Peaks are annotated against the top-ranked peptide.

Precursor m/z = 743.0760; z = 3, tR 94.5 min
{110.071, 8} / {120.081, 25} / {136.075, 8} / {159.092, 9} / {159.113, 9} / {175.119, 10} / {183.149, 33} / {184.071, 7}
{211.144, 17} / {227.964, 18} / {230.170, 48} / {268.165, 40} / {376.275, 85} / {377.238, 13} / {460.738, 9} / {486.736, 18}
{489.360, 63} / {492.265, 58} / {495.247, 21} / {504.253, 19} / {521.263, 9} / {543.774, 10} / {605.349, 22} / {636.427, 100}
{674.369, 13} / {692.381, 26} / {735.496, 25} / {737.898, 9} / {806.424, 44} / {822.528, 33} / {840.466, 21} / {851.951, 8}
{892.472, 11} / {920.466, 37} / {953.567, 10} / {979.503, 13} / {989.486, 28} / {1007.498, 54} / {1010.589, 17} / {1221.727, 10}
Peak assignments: y(1) = 376.275; y(2) = 489.360; y(3) = 636.427; y(4) = 735.496; y(5) = 822.528; y(6) = 953.567; y(7) = 1010.589; b(1) = 377.238; b(2) = 492.265; b(3) = 605.349; b(4) = 692.381; b(5) = 806.424; b(6) = 920.466; b(7) = 1007.498; b(4)-H2O = 674.369; b(7)-H2O = 989.486; a(6) = 892.472; a(7) = 979.503; PL-CO internal = 183.149; PL internal = 211.144; PLG internal = 268.165; F immonium = 120.081; whole tag = 230.170
Best candidate: [TMT6plex]-FDLSNNSPLGMSVFLK[TMT6plex]
Reliability: 0.99
Bonds covered: 14 of 15 | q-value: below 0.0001 | Protein's organism: Drosophila melanogaster | Order not fixed by the main ion series: P8-L9

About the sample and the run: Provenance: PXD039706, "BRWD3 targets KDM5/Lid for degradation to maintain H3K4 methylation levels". The material is from Drosophila melanogaster. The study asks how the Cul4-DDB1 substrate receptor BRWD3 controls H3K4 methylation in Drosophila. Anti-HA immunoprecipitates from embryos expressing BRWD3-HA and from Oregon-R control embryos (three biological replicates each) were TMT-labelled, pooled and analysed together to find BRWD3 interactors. 18-24 h embryos lysed in NP40 buffer; anti-HA magnetic bead IP; methanol/chloroform precipitation, trypsin digestion, TMT10plex labelling, pooled; MudPIT (C18/SCX) nanoLC-MS/MS with data-dependent HCD on Orbitrap. Sample details: material: embryos; time: 18-24 h after egg laying; extract: anti-HA immunoprecipitation; mixed conditions: BRWD3-HA IP and Oregon-R control IP, 3 replicates each. Digest: trypsin. Measured on Orbitrap Fusion (HCD).